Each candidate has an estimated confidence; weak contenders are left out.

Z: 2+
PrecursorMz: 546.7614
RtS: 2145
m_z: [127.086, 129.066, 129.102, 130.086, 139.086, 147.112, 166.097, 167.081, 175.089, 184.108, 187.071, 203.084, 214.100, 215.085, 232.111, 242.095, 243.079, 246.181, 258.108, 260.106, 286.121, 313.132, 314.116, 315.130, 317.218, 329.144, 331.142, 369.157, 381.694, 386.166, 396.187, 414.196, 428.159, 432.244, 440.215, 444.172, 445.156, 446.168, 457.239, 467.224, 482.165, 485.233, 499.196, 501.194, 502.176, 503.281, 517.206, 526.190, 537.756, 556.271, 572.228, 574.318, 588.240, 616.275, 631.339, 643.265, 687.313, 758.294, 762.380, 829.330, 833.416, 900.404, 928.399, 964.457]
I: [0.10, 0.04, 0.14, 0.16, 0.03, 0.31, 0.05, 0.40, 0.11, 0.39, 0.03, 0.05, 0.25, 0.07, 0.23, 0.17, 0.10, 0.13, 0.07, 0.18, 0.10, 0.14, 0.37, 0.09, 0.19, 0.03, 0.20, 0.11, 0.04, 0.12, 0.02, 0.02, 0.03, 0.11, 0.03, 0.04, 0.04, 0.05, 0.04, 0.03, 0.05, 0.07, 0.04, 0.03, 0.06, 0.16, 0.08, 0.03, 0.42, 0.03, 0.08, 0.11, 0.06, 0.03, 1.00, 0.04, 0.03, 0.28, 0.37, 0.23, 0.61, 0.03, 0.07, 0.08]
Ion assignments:
m/z 129.07: int. GA
m/z 129.10: y1-H2O
m/z 130.09: y1-NH3
m/z 147.11: y1
m/z 175.09: int. MA-CO
m/z 187.07: int. AD
m/z 203.08: int. MA
m/z 232.11: a2
m/z 242.10: b2-H2O
m/z 243.08: b2-NH3
m/z 246.18: y2
m/z 258.11: int. AAD
m/z 260.11: b2
m/z 313.13: b3-H2O
m/z 314.12: b3-NH3
m/z 315.13: int. GAAD
m/z 317.22: y3
m/z 329.14: int. AADA
m/z 331.14: b3
m/z 381.69: y8^2
m/z 432.24: y4
m/z 444.17: b4-H2O
m/z 445.16: b4-NH3
m/z 501.19: b5-H2O
m/z 502.18: b5-NH3
m/z 503.28: y5
m/z 537.76: prec-H2O^2
m/z 572.23: b6-H2O
m/z 574.32: y6
m/z 631.34: y7
m/z 643.27: b7-H2O
m/z 758.29: b8-H2O
m/z 762.38: y8
m/z 829.33: b9-H2O
m/z 833.42: y9
m/z 928.40: b10-H2O
m/z 964.46: y10
Top candidate: QMAMGAADAVK 0.99
Calculated monoisotopic mass: 1091.5104 Da | Mass error: -1.9 ppm | Intensity explained: 74% | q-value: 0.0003 | Neutral mass: 1091.508 Da

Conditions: Alkaline extraction (pH 12.5), acid precipitation (pH 4.5), resolubilization at pH 7.2, 3 kDa ultrafiltration; DTT/IAA, S-trap trypsin digestion; nanoLC C18 100-min gradient, Orbitrap Exploris 480 DDA. Sample conditions: organism: Brassica napus; material: rapeseed protein isolate; extract: alkaline extraction, acid precipitation, soluble at pH 7.2, ultrafiltration 3 kDa. Cleavage enzyme: trypsin. MS2 spectra: HCD, acquired on Orbitrap Exploris 480.